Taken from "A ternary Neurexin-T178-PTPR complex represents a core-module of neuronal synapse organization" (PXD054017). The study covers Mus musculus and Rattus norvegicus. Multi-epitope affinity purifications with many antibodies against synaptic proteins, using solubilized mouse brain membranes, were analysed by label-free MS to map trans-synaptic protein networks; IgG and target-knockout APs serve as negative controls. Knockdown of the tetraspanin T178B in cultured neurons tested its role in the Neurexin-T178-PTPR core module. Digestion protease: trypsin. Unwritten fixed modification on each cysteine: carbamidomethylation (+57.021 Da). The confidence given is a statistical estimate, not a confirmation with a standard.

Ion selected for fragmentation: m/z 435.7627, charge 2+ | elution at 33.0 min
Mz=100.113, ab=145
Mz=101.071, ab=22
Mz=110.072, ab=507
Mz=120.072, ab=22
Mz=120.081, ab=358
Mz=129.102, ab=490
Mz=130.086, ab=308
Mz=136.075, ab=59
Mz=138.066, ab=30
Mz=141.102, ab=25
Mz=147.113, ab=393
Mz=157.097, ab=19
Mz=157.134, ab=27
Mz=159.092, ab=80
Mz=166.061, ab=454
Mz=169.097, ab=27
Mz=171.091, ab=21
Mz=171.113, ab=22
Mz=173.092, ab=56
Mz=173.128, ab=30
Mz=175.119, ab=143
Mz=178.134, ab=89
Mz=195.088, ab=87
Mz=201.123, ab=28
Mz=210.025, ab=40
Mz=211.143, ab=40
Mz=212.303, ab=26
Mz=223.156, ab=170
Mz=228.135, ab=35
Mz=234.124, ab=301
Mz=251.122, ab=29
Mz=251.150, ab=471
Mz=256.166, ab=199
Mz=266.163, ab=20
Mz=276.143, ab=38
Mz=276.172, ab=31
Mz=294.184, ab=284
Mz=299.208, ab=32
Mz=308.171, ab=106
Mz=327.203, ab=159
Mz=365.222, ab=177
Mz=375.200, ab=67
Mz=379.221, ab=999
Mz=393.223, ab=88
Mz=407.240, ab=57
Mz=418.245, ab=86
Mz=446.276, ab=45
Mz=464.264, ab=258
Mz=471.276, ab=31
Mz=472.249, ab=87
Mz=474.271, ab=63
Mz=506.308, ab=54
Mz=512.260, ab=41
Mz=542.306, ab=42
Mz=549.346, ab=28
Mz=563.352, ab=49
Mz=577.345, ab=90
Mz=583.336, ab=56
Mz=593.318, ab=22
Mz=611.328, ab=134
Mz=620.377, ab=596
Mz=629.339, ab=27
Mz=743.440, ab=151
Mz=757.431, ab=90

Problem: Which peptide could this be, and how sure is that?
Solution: IHGVVAFK
Conf.: 0.99
Also possible: none

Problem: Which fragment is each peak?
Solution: 110.072 imm H, 120.081 imm F, 129.102 y1-H2O, 130.086 y1-NH3, 147.113 y1, 157.097 internal GV, 171.113 internal VA, 195.088 internal HG, 223.156 a2, 251.150 b2, 256.166 internal GVV, 276.172 y2-H2O, 294.184 y2, 308.171 b3, 327.203 internal GVVA, 365.222 y3, 379.221 y7++, 393.223 internal HGVV, 407.240 b4, 446.276 y4-H2O, 506.308 b5, 549.346 a6, 563.352 y5, 577.345 b6, 620.377 y6, 757.431 y7